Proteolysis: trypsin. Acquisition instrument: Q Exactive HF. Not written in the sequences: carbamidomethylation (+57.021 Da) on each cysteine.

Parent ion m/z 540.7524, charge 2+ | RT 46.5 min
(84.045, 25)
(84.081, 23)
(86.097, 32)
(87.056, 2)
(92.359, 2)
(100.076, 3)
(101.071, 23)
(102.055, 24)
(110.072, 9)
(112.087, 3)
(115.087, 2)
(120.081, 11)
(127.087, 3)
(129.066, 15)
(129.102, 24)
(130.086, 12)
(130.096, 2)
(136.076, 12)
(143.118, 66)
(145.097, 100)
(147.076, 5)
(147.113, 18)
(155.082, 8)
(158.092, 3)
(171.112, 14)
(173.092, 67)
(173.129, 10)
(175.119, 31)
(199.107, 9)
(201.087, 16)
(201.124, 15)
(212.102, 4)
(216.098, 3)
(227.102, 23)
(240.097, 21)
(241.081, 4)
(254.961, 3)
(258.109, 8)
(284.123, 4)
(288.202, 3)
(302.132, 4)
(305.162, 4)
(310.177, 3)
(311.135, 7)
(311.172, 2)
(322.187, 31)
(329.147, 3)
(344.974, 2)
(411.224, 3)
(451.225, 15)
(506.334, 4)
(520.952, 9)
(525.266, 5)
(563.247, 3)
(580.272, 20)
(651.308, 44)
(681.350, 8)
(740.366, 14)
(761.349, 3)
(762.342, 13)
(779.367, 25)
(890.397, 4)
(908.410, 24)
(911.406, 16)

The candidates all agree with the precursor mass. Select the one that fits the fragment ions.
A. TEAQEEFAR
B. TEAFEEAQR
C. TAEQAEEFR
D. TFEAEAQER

Pick C, TAEQAEEFR. Matched b and y ions: 4 for A, 3 for B, 9 for C and 1 for D.

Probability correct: 99%
Peak annotations: 84.045 = E-H2O immonium, 101.071 = Q immonium, 102.055 = E immonium, 112.087 = R-NH3 immonium, 120.081 = F immonium, 145.097 = a2+, 155.082 = b2-H2O+, 158.092 = y1-NH3+, 173.092 = b2+, 175.119 = y1+, 201.087 = int(AE), 240.097 = int(EQ-H2O), 258.109 = int(EQ), 284.123 = b3-H2O+, 302.132 = b3+, 305.162 = y2-NH3+, 311.135 = int(AEQ-H2O), 322.187 = y2+, 329.147 = int(AEQ), 451.225 = y3+, 563.247 = y4-NH3+, 580.272 = y4+, 651.308 = y5+, 762.342 = y6-NH3+, 779.367 = y6+, 890.397 = y7-H2O+, 908.410 = y7+